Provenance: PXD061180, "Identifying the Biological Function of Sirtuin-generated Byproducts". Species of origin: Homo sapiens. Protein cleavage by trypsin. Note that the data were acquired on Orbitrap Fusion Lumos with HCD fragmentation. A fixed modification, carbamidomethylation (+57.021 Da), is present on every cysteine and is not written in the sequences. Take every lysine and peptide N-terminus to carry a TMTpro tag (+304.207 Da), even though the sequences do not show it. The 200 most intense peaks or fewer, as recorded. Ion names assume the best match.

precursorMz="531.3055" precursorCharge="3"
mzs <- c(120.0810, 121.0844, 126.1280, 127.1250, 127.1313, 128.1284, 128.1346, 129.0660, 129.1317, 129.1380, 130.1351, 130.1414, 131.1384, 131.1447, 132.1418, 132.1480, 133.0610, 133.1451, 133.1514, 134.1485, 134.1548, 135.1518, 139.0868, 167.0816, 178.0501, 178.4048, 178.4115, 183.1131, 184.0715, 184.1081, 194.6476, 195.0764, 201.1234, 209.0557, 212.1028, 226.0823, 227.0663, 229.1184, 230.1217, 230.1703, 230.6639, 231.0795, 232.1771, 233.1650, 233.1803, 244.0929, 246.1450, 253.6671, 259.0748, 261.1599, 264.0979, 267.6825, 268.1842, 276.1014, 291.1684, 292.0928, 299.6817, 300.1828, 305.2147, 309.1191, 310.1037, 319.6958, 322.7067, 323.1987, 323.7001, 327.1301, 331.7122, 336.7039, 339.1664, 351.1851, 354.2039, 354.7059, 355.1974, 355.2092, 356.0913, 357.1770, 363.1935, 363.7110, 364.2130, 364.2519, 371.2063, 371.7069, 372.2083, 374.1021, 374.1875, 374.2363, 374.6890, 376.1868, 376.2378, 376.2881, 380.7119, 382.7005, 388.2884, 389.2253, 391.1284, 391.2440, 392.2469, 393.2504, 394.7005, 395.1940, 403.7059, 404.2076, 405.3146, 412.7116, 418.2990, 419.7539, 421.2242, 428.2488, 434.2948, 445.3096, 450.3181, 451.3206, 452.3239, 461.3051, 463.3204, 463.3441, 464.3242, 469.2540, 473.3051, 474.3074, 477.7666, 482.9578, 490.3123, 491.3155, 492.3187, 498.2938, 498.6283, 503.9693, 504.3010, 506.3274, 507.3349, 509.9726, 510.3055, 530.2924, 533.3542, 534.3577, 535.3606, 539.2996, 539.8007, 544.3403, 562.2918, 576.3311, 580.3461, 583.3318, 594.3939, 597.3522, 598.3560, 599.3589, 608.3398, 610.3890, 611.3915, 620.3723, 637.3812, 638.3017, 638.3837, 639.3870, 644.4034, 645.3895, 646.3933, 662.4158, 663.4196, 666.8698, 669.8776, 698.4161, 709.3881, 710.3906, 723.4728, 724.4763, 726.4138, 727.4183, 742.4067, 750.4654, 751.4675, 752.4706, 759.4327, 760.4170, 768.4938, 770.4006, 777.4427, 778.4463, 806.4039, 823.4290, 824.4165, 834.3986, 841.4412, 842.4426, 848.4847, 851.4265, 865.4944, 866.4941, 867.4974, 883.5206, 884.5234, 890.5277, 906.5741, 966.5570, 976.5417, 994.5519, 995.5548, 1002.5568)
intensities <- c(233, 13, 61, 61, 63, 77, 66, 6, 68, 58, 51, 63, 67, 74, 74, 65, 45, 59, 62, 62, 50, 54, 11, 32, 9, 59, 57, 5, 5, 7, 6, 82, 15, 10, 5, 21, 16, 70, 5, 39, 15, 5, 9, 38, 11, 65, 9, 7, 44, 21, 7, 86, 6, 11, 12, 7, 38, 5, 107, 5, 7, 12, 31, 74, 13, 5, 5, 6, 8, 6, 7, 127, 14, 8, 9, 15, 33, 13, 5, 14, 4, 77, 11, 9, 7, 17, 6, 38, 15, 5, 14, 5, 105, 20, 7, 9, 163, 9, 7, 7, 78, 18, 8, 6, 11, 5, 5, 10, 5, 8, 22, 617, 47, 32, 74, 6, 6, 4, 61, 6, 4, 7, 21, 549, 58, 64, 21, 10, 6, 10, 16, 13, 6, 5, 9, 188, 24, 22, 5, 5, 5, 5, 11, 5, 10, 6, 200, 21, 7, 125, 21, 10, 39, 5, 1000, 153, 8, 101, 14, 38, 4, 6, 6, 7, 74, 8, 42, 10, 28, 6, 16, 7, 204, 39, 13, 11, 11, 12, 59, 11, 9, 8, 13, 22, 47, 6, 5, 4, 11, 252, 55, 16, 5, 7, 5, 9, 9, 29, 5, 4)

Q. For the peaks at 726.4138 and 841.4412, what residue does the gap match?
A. The spacing comes out at 115.0274. That corresponds to aspartate (D), residue mass 115.0269.

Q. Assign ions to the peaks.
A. 451.3206 is y1 +K; 598.3560 is y2 +M[+15.9949]; 299.6817 is y2^2+; 726.4138 is y3 +Q; 363.7110 is y3^2+; 841.4412 is y4 +D; 421.2242 is y4^2+; 477.7666 is y5^2+ +L; 392.2469 is b1 +S; 491.3155 is b2 +V; 638.3837 is b3 +F; 751.4675 is b4 +L; 866.4941 is b5 +D; 994.5519 is b6 +Q; 434.2948 is y1-NH3; 534.3577 is y2-CH4SO; 580.3461 is y2-H2O; 267.6825 is y2-CH4SO^2+; 291.1684 is y2-NH3^2+; 662.4158 is y3-CH4SO; 709.3881 is y3-NH3; 331.7122 is y3-CH4SO^2+; 355.1974 is y3-NH3^2+; 777.4427 is y4-CH4SO; 823.4290 is y4-H2O; 824.4165 is y4-NH3; 389.2253 is y4-CH4SO^2+; 412.7116 is y4-NH3^2+; 890.5277 is y5-CH4SO; 469.2540 is y5-NH3^2+; 473.3051 is b2-H2O; 620.3723 is b3-H2O; 848.4847 is b5-H2O; 976.5417 is b6-H2O; 364.2519 is a1; 463.3204 is a2; 610.3890 is a3; 723.4728 is a4; 966.5570 is a6; 509.9726 is precursor-CH4SO^3+; 201.1234 is int(LD-CO); 229.1184 is int(LD); 233.1650 is int(FL-CO); 244.0929 is int(DQ); 261.1599 is int(FL); 276.1014 is int(QM[+15.9949]); 357.1770 is int(LDQ); 376.1868 is int(FLD); 391.1284 is int(DQM[+15.9949]); 120.0810 is imm. F; 305.2147 is intact tag; 126.1280 is reporter ion; 127.1250 is reporter ion; 127.1313 is reporter ion; 128.1284 is reporter ion; 128.1346 is reporter ion; 129.1317 is reporter ion; 129.1380 is reporter ion; 130.1351 is reporter ion; 130.1414 is reporter ion; 131.1384 is reporter ion; 131.1447 is reporter ion; 132.1418 is reporter ion; 132.1480 is reporter ion; 133.1451 is reporter ion; 133.1514 is reporter ion; 134.1485 is reporter ion; 134.1548 is reporter ion; 135.1518 is reporter ion; 121.0844 is imm. F isotope; 230.1217 is int(LD) isotope; 268.1842 is y2-CH4SO^2+ isotope; 300.1828 is y2^2+ isotope; 364.2130 is y3^2+ isotope; 393.2504 is b1 isotope; 452.3239 is y1 isotope; 464.3242 is a2 isotope; 474.3074 is b2-H2O isotope; 492.3187 is b2 isotope; 510.3055 is precursor-CH4SO^3+ isotope; 535.3606 is y2-CH4SO isotope; 599.3589 is y2 isotope; 611.3915 is a3 isotope; 639.3870 is b3 isotope; 663.4196 is y3-CH4SO isotope; 710.3906 is y3-NH3 isotope; 724.4763 is a4 isotope; 727.4183 is y3 isotope; 752.4706 is b4 isotope; 778.4463 is y4-CH4SO isotope; 842.4426 is y4 isotope; 867.4974 is b5 isotope; 995.5548 is b6 isotope

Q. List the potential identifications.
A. SVFLDQM[+15.9949]K (prob. 99%)

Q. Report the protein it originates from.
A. eIF5-mimic protein 1 (BZW2, Q9Y6E2), residues 392 to 399.